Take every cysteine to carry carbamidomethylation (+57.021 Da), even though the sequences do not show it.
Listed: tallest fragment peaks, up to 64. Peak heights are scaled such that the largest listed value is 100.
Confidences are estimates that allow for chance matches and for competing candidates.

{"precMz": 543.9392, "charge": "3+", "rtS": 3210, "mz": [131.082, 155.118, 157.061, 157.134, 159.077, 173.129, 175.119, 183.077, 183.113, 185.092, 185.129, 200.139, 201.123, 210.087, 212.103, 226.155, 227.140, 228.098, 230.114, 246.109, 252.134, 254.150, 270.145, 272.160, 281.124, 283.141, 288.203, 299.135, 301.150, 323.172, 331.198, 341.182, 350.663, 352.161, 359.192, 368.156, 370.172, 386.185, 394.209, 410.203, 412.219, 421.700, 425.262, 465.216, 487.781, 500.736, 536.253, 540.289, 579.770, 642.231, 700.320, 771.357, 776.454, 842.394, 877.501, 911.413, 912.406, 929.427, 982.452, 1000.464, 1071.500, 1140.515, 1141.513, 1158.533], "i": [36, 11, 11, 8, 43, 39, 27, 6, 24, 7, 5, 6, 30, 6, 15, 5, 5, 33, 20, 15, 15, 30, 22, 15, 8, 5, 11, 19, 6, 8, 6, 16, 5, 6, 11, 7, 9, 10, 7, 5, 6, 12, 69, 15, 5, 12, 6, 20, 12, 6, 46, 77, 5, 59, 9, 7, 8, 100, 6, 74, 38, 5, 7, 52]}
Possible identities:
  LSSALSAASAACDHIR 99%
Chemical formula: C66H112N22O24S | Precursor error: +1.1 ppm | Share of listed intensity explained: 86% | Bonds covered: 13 of 15 | From protein: Malate dehydrogenase (KK1_023424, A0A151T1Y5) | Protein positions: 241-256 | Observed mass: 1628.796 Da | Stretches of unproven order: L1-S2, S3-A4
Interpreted peaks: 131.082 internal SA-CO; 157.134 internal AL-CO; 159.077 internal SA; 173.129 a2; 175.119 y1; 183.113 b2-H2O; 185.129 internal AL; 201.123 b2; 212.103 internal SAA-H2O; 228.098 internal SSA-H2O; 230.114 internal SAA; 246.109 internal SSA; 254.150 internal SAL-H2O; 270.145 b3-H2O; 272.160 internal SAL; 288.203 y2; 301.150 internal AASA; 331.198 a4; 341.182 b4-H2O; 350.663 y5++; 359.192 b4; 386.185 y6++; 421.700 y7++; 425.262 y3; 465.216 y8++; 500.736 y9++; 536.253 y10++; 540.289 y4; 579.770 y11++; 700.320 y5; 771.357 y6; 842.394 y7; 911.413 y8-H2O; 912.406 y8-NH3; 929.427 y8; 982.452 y9-H2O; 1000.464 y9; 1071.500 y10; 1140.515 y11-H2O; 1141.513 y11-NH3; 1158.533 y11

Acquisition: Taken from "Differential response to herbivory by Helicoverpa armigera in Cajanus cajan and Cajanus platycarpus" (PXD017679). The analysed material came from Cajanus cajan. Sample conditions: material: leaf. Digestion enzyme: trypsin. Spectra were acquired on Q Exactive HF.